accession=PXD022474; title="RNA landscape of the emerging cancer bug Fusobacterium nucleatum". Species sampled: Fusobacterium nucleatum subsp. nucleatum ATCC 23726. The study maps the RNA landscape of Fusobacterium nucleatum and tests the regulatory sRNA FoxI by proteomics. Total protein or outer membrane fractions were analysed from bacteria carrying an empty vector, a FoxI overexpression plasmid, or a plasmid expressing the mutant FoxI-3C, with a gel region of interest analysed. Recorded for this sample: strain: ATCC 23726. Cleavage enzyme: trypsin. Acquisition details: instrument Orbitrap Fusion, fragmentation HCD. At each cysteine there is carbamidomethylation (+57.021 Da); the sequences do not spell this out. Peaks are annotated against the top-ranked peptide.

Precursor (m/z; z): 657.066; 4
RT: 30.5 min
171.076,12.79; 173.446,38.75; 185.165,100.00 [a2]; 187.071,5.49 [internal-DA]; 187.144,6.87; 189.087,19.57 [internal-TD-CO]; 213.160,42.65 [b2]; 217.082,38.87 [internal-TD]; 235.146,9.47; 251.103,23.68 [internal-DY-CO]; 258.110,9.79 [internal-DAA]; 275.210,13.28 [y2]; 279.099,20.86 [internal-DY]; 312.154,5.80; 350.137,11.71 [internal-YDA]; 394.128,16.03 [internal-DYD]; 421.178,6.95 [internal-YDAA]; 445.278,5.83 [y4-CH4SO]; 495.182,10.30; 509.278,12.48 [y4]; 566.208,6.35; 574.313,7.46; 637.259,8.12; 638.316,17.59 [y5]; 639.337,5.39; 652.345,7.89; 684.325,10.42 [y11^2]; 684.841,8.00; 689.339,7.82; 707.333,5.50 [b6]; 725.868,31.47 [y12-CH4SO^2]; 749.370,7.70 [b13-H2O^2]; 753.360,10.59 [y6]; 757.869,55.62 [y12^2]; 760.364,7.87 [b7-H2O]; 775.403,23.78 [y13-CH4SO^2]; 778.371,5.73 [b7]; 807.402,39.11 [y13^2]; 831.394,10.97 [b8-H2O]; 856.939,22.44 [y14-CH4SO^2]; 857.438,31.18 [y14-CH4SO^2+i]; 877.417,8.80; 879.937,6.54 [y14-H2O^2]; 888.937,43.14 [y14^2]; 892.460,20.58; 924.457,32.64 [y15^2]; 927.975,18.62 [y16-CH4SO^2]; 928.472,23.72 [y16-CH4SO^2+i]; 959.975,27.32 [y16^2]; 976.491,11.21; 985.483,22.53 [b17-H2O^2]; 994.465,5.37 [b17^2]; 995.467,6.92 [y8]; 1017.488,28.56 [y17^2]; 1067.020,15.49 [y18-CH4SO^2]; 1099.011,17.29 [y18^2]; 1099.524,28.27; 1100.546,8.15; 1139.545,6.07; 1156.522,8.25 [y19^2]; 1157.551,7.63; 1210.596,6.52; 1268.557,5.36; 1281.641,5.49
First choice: VLTDYDAAYVFTRDELDESM[Oxidation]KK [very strong]
Elemental formula: C115H177N27O41S
Explained intensity: 78%
Cleavages seen: 15 of 21
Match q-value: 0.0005
Protein match: UDP-N-acetylglucosamine--N-acetylmuramyl-(pentapeptide) pyrophosphoryl-undecaprenol N-acetylglucosamine transferase (murG, D5RBB2)
Location: 297-318
Residues the ladder does not order: V1-L2, T12-D14, E15-L16, S19-M20